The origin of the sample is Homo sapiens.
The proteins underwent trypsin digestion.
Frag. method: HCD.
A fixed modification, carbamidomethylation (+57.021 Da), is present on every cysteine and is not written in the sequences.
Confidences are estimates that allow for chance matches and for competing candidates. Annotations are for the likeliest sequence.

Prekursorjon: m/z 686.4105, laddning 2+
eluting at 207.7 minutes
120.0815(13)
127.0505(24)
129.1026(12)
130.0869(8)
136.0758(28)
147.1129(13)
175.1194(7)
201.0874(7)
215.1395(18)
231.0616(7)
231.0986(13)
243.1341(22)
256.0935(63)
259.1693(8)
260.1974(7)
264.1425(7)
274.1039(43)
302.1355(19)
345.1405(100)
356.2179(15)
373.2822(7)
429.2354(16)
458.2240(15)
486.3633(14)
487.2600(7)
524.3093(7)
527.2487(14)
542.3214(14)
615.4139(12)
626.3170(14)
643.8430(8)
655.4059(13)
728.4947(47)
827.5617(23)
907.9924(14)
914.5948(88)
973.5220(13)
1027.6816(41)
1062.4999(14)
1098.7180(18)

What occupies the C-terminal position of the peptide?
K (lysine).

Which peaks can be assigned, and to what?
m/z 147.1129: y1
m/z 260.1974: y2
m/z 373.2822: y3
m/z 486.3633: y4
m/z 615.4139: y5
m/z 728.4947: y6
m/z 827.5617: y7
m/z 914.5948: y8
m/z 1027.6816: y9
m/z 1098.7180: y10
m/z 274.1039: b2
m/z 345.1405: b3
m/z 458.2240: b4
m/z 129.1026: y1-H2O
m/z 130.0869: y1-NH3
m/z 256.0935: b2-H2O
m/z 527.2487: b5-H2O
m/z 626.3170: b6-H2O
m/z 201.0874: internal EA
m/z 215.1395: internal IE-CO
m/z 243.1341: internal IE
m/z 356.2179: internal IEL
m/z 429.2354: internal SVIE

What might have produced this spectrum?
1. [Carbamyl]-TEALSVIELLLK - secure